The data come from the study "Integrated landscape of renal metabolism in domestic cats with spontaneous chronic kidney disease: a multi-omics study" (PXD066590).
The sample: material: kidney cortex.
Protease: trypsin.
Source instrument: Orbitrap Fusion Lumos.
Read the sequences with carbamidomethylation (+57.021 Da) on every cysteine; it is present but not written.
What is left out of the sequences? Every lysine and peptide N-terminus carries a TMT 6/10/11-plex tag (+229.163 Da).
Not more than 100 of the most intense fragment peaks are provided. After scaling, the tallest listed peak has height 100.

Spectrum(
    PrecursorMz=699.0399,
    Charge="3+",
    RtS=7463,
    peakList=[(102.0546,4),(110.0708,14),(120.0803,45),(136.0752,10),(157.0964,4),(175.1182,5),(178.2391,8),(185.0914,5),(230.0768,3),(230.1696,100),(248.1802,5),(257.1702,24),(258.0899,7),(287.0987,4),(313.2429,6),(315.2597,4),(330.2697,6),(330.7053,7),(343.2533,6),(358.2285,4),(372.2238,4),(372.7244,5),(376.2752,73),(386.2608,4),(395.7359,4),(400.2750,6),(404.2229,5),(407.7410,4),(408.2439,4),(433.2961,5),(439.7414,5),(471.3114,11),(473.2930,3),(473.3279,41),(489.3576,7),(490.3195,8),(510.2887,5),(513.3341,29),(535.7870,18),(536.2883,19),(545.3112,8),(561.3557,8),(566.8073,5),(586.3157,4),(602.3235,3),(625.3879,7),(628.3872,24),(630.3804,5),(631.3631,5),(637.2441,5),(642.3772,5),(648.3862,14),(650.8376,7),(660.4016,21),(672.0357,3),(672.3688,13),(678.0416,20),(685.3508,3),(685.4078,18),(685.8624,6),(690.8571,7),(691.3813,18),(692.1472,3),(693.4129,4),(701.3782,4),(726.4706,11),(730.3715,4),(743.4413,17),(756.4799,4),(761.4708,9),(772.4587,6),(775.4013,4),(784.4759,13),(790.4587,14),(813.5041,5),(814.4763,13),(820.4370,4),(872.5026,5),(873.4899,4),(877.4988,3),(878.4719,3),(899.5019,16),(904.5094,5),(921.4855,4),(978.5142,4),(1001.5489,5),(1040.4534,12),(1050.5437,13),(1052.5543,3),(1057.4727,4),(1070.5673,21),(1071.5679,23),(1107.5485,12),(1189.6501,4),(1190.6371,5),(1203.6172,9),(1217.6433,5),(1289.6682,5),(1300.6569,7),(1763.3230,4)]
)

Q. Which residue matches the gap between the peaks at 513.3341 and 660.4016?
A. Peak-to-peak difference 147.0675; matches phenylalanine (F), residue mass 147.0684.

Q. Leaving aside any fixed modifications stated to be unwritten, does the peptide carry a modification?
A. Modified: yes (deamidation on N4 and oxidation on M12).

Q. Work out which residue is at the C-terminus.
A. The residue is lysine (K).

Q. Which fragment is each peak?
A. 376.2752 y1, 513.3341 y2, 257.1702 y2^2, 660.4016 y3, 330.7053 y3^2, 404.2229 y4^2, 878.4719 y5, 439.7414 y5^2, 343.2533 b1, 400.2750 b2, 628.3872 b4, 685.4078 b5, 784.4759 b6, 899.5019 b7, 1070.5673 b9, 1217.6433 b10, 743.4413 y4-64, 372.2238 y4-64^2, 814.4763 y5-64, 407.7410 y5-64^2, 1052.5543 b9-18, 315.2597 a1, 756.4799 a6, 287.0987 internal-DNG, 110.0708 imm H, 120.0803 imm F, 230.1696 cleaved tag, 1071.5679 b9 M+1

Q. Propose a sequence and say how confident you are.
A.
1. LGLN[Deamidated]GVDNGFAM[Oxidation]FHK 98%

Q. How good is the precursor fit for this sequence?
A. A theoretical m/z of 699.0397 puts the error at +0.2 ppm.

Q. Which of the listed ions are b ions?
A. b1, b2, b4, b5, b6, b7, b9 and b10.